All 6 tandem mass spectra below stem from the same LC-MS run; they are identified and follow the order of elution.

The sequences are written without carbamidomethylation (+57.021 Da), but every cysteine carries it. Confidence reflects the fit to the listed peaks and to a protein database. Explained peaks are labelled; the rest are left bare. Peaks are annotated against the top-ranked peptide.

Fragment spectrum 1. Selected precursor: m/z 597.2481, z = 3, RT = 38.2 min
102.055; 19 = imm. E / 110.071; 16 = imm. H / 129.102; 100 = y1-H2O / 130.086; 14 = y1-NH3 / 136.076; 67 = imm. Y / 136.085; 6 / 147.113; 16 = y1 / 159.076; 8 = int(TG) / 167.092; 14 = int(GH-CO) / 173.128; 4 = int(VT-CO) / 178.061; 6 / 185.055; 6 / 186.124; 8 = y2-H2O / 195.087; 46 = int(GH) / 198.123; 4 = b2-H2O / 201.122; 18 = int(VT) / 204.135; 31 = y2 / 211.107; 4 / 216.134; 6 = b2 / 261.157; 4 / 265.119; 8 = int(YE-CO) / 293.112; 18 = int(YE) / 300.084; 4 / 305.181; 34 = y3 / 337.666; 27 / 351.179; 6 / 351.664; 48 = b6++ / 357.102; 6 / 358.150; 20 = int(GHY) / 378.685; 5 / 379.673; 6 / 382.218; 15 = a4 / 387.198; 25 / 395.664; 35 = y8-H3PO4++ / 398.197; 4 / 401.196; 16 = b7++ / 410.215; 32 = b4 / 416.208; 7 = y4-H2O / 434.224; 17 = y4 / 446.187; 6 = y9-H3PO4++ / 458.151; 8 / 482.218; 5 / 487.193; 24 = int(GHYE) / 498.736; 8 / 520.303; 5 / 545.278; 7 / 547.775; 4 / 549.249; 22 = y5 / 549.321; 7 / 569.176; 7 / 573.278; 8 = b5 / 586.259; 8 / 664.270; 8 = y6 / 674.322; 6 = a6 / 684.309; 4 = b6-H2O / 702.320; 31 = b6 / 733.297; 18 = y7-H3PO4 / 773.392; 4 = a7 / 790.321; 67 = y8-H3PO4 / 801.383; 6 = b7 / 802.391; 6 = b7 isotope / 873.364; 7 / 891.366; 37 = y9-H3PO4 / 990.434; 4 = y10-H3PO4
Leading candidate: SKGHYEVTGS[+79.9663]DDETGK
Est. probability: 98%
Runners-up: nothing close
Modifications: phosphorylation on S10
Molecular formula: C70H109N20O33P
Calculated monoisotopic mass: 1788.7204 Da
Bond coverage: 11 of 15
Neutral mass: 1788.722 Da

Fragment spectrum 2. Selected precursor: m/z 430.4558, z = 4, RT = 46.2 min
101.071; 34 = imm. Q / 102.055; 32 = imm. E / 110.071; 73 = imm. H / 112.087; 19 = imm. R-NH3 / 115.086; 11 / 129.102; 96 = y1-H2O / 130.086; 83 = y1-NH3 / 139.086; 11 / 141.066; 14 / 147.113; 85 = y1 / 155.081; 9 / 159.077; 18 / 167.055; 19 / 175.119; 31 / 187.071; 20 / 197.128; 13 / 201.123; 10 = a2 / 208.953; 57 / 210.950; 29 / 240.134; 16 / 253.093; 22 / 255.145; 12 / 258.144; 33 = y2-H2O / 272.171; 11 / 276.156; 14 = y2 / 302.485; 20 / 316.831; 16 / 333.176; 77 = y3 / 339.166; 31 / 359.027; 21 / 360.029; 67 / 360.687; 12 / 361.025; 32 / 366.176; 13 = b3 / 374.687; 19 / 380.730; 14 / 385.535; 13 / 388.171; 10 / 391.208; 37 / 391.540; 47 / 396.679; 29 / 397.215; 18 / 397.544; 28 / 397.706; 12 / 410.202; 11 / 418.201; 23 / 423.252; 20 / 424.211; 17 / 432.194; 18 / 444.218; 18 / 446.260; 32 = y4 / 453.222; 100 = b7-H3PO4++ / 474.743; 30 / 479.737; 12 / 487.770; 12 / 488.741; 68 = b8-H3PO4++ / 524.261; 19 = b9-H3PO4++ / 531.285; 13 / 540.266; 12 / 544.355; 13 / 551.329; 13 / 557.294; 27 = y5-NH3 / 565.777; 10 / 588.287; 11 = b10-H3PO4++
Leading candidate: IDHYRHT[+79.9663]AAQLGEK
Est. probability: 99%
Runners-up: nothing close
Modifications: phosphorylation on T7
Molecular formula: C71H112N23O25P
Calculated monoisotopic mass: 1717.7937 Da
Bond coverage: 5 of 13
Neutral mass: 1717.794 Da

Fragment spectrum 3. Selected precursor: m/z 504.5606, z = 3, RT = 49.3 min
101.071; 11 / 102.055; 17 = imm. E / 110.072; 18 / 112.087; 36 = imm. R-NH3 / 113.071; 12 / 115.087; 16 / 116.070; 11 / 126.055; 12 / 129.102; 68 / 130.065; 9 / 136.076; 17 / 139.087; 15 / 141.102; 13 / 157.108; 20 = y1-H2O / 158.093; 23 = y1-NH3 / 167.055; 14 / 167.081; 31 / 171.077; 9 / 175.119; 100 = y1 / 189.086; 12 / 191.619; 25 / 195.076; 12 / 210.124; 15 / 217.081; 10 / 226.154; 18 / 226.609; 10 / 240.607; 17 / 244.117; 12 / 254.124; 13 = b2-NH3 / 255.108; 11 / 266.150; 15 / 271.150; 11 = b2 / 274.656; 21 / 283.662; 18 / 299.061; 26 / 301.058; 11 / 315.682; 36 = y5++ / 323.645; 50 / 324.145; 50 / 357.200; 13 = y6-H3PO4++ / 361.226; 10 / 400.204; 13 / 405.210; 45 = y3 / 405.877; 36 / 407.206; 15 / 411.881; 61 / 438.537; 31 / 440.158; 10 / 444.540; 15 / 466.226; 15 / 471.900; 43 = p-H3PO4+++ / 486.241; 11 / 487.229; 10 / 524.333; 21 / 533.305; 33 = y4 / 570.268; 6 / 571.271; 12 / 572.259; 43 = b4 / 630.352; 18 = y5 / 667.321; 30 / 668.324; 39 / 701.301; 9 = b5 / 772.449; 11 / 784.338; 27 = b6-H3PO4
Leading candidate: NRWDET[+79.9663]PKTER
Est. probability: 99%
Runners-up: nothing close
Modifications: phosphorylation on T6
Molecular formula: C60H95N20O24P
Calculated monoisotopic mass: 1510.6566 Da
Bond coverage: 7 of 10
Neutral mass: 1510.660 Da

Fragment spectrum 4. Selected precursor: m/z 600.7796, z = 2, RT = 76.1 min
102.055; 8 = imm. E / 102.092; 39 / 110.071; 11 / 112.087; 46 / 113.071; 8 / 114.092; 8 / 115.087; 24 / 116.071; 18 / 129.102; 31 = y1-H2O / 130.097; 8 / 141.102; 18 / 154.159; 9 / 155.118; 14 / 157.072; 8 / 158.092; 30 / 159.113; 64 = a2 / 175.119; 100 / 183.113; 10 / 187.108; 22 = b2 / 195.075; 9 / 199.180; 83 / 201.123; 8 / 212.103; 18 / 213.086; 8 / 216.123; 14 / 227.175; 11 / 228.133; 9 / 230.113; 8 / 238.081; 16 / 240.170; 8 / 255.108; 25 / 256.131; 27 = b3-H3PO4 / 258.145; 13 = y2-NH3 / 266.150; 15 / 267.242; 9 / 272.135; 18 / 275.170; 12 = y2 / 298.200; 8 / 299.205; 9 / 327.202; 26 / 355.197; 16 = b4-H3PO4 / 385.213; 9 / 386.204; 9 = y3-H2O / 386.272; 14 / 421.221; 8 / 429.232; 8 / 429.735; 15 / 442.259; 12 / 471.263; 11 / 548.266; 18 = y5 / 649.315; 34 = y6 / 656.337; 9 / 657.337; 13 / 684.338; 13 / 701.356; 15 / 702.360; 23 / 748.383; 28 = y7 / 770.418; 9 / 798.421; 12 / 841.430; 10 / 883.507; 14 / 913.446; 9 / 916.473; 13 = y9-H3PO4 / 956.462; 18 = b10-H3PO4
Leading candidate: SVS[+79.9663]VVTGSEQK
Est. probability: 98%
Runners-up: nothing close
Modifications: phosphorylation on S3
Molecular formula: C46H82N13O22P
Calculated monoisotopic mass: 1199.5435 Da
Bond coverage: 5 of 10
Neutral mass: 1199.545 Da

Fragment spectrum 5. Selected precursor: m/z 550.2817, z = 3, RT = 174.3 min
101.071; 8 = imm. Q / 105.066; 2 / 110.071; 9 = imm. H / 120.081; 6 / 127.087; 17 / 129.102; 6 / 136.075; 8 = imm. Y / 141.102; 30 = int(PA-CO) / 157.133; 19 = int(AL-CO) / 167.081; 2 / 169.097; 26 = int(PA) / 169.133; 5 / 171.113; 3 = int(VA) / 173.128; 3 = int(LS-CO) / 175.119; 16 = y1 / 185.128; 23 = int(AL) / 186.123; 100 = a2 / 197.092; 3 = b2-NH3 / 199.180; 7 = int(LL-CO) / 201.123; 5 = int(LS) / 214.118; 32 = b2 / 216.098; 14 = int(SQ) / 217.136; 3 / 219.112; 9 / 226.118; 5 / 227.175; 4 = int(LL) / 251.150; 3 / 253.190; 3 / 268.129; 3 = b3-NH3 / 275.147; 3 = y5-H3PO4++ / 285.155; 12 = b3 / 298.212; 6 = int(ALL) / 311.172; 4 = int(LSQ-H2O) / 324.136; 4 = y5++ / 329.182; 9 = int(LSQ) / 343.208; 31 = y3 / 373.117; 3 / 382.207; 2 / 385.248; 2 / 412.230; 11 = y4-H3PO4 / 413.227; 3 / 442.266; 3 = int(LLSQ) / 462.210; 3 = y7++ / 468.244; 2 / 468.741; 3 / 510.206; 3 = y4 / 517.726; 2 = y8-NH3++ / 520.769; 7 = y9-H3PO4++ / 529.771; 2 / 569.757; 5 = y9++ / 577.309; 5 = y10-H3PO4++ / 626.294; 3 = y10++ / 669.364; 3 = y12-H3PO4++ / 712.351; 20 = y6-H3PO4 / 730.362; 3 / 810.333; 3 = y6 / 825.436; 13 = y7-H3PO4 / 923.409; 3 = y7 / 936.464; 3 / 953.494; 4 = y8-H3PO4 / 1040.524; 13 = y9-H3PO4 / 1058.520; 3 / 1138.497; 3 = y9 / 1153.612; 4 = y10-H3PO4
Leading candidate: NVALLSQLYHS[+79.9663]PAR
Est. probability: 99%
Runners-up: nothing close
Modifications: phosphorylation on S11
Molecular formula: C70H114N21O23P
Calculated monoisotopic mass: 1647.8134 Da
Bond coverage: 10 of 13
Neutral mass: 1647.823 Da

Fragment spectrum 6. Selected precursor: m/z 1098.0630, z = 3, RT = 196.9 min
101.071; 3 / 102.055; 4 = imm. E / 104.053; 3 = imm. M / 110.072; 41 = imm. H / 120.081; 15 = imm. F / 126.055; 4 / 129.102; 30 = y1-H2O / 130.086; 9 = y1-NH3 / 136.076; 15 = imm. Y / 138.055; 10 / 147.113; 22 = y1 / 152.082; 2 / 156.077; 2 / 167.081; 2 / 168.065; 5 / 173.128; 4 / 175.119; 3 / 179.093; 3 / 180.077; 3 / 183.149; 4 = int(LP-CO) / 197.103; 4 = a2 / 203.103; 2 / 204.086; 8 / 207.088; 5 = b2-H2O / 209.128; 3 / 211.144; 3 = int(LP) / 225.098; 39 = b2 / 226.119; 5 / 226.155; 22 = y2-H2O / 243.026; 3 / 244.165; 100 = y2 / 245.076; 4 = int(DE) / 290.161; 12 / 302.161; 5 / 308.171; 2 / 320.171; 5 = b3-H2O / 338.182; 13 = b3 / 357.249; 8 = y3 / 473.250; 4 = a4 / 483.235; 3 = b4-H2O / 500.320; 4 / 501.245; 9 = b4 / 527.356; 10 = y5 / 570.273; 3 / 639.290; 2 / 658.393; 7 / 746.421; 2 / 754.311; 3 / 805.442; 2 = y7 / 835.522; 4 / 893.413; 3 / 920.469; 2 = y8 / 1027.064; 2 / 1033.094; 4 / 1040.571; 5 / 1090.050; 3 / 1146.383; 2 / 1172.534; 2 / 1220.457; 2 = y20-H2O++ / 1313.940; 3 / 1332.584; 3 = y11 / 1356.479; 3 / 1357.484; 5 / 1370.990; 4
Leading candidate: HSIYS[+79.9663]S[+79.9663]DEDDEDFEMCDHDYDGLLPK
Est. probability: 90%
Runners-up: nothing close
Modifications: phosphorylation on S5 and phosphorylation on S6
Molecular formula: C132H188N32O59P2S2
Calculated monoisotopic mass: 3291.1611 Da
Bond coverage: 10 of 25
Neutral mass: 3291.167 Da

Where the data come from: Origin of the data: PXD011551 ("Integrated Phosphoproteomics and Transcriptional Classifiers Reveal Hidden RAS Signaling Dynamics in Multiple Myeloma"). The origin of the sample is Homo sapiens. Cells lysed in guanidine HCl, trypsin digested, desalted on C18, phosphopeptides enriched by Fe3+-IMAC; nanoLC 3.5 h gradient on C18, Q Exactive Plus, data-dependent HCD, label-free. Sample details: health: multiple myeloma; strain: AMO-1; extract: phosphopeptide enrichment (Fe3+-IMAC). Peptides were produced with trypsin as the protease. Recorded with HCD fragmentation (instrument: Q Exactive Plus).